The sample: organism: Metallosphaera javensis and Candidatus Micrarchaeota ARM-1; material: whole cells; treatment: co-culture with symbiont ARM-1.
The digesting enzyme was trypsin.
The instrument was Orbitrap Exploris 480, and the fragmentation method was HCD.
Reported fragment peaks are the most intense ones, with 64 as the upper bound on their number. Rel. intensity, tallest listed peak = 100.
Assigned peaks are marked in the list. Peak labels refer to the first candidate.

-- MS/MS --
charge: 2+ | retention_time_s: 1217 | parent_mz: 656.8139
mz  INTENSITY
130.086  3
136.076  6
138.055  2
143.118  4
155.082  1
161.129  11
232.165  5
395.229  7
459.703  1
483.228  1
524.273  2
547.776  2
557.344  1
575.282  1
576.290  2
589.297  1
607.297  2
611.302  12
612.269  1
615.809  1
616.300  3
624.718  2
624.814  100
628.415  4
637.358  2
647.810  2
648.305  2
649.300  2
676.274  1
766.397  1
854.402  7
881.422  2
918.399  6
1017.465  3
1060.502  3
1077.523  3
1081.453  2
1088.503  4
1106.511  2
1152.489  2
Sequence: unassigned